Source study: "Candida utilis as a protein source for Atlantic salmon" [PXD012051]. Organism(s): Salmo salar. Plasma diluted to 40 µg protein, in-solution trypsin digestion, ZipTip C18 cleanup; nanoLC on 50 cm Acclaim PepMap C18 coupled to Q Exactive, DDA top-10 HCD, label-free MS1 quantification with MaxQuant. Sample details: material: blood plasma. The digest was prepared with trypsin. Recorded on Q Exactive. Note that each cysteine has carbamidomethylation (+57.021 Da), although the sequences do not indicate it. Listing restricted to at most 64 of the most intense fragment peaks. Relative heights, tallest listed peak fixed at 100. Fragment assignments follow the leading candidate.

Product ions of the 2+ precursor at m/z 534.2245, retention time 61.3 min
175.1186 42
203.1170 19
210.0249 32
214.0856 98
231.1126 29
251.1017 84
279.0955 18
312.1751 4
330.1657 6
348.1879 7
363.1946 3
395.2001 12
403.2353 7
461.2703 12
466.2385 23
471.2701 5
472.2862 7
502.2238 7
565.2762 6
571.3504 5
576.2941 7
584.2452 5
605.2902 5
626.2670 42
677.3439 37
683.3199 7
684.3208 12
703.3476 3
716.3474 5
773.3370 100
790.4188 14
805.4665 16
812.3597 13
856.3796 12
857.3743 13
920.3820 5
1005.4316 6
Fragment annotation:
y6: 773.3370
y5: 626.2670
y1: 175.1186
b2-CH4SO: 231.1126
y4: 466.2385
y3: 395.2001
p-CH4SO++: 502.2238
y7: 920.3820
What it could be:
1) FM[Oxidation]FCAGYR | very high
Mods: oxidation on M2
Molecular formula: C48H66N12O12S2
Calculated mass: 1066.4365 Da
Precursor error: -1.9 ppm
Matched intensity: 36%
Protein match: Coagulation factor IX (f9b, A0A1S3RIB5)
Neutral mass: 1066.434 Da